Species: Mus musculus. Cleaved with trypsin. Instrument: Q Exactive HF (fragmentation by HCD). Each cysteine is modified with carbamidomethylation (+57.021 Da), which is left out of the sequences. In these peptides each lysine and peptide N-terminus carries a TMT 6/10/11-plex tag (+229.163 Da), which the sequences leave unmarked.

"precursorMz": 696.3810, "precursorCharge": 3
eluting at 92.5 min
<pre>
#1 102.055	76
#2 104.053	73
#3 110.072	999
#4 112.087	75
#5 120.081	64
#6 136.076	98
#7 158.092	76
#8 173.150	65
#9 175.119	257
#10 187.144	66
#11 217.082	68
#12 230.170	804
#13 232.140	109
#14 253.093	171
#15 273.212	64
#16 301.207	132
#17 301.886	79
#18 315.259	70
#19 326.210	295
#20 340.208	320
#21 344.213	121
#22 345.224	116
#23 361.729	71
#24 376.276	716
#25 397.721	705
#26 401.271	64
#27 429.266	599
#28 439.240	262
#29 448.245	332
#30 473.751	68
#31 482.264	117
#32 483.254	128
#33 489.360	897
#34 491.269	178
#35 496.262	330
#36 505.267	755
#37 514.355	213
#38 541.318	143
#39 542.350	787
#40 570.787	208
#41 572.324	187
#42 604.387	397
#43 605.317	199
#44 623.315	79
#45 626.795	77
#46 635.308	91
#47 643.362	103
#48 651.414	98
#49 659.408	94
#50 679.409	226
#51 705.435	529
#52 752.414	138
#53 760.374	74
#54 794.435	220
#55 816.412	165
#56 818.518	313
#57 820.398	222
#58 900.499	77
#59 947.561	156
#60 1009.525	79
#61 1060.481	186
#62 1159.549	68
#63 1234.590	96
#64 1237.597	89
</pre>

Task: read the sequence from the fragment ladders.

Neutral mass 2086.121 Da (precursor m/z 696.3810, 3+).

The y ladder begins at 19.018 (water plus a proton) and is read from the C-terminus:
y1 376.276: +357.258 = K(+229.16)
y2 489.360: +113.084 = L/I
y3 604.387: +115.027 = D
y4 705.435: +101.048 = T
y5 818.518: +113.083 = L/I
y6 947.561: +129.043 = E
Going from the last y ion to the whole peptide (MH+): 1139.57 = a gap, left open

From the N-terminus, the b series, with one proton (1.007) as its origin:
b1 301.207: +300.200 = A with the terminal +229.16
b2 429.266: +128.059 = Q
b3 542.350: +113.084 = L/I
b4 679.409: +137.059 = H
b5 794.435: +115.026 = D
b7 1009.525: +215.090 = a gap consistent with N + T, or Q + S

Joining the ladders at b 1009.525 and y 947.561: 131.05 = M

That gives AQLHD[215.090]MELTDLK; these steps do not settle the rest. Read L as L or I.

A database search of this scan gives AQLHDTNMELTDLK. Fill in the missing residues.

TN weighs 215.091, for the gap of 215.090.
Total: 2086.113 Da calculated, 2086.121 Da from the precursor.

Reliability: almost certain, 99%
Labelled peaks: 102.055 is Imm-E | 104.053 is Imm-M | 110.072 is Imm-H | 217.082 is internal DT | 230.170 is intact tag | 253.093 is internal HD | 273.212 is a1 | 301.207 is b1 | 340.208 is b4 2+ | 344.213 is y4-H2O 2+ | 376.276 is y1 | 397.721 is b5 2+ | 401.271 is a2 | 429.266 is b2 | 439.240 is b6-H2O 2+ | 448.245 is b6 2+ | 489.360 is y2 | 496.262 is b7-H2O 2+ | 505.267 is b7 2+ | 514.355 is a3 | 542.350 is b3 | 570.787 is b8 2+ | 604.387 is y3 | 626.795 is b9-NH3 2+ | 635.308 is b9 2+ | 651.414 is a4 | 679.409 is b4 | 705.435 is y4 | 794.435 is b5 | 818.518 is y5 | 947.561 is y6 | 1009.525 is b7